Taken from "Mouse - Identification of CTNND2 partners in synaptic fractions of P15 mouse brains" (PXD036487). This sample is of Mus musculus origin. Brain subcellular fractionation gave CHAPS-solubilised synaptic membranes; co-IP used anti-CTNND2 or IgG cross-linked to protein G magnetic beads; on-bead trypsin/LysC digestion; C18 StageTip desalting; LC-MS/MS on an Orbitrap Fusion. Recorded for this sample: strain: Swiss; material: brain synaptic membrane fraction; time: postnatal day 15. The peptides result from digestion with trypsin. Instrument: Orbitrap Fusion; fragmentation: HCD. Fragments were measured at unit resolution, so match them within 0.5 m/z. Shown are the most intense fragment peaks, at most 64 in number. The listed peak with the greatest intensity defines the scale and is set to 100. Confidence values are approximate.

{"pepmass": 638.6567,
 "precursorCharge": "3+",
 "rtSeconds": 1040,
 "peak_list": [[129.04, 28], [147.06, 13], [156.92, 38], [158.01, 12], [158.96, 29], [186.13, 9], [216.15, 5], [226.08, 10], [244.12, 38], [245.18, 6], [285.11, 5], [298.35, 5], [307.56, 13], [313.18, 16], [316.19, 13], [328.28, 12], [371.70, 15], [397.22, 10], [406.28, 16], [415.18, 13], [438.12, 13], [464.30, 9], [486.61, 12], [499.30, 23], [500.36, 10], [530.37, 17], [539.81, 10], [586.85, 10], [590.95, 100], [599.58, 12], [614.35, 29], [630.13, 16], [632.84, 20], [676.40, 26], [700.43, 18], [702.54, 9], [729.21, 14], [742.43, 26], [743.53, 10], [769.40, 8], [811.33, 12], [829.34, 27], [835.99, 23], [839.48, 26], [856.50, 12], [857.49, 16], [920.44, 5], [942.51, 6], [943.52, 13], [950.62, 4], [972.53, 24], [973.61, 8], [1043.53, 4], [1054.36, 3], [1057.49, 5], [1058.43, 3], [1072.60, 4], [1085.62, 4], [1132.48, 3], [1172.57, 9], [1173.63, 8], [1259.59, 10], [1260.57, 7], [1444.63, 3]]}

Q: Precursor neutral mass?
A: 1912.948 Da, i.e. (m/z − 1.00728) × 3.

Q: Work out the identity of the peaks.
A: 129.04 is a1 or y1-H2O, 147.06 is y1, 216.15 is a2, 226.08 is b2-H2O or y2-H2O, 244.12 is b2 or y2, 313.18 is a3, 328.28 is y6^2, 371.70 is b7^2 or y7^2, 415.18 is b8^2, 486.61 is y9^2, 499.30 is b5, 500.36 is b5 isotope, 586.85 is y11^2 or b11^2, 614.35 is b6, 630.13 is b12^2, 632.84 is p-H2O^3, 742.43 is y7, 743.53 is y7 isotope, 811.33 is b8-H2O, 829.34 is b8, 835.99 is y16^2 or b16^2, 839.48 is y8-H2O, 857.49 is y8, 942.51 is b9, 972.53 is y9, 973.61 is y9 isotope, 1057.49 is b10, 1058.43 is b10 isotope, 1085.62 is y10, 1172.57 is b11 or y11, 1259.59 is b12, 1260.57 is b12 isotope

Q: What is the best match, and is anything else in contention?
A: RSPSADQSLDDSPSKVPK (prob. 0.99)

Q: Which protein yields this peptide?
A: Potassium voltage-gated channel subfamily KQT member 2 (Kcnq2, Q9Z351), residues 437 to 454.

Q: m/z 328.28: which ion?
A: Peak at m/z 328.28, assigned y6^2: the last 6 residues (PSKVPK), charge 2+.

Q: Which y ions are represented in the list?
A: y1, y6, y7, y8, y9 and y10.

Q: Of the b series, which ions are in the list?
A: b5, b6, b8, b9, b10 and b12.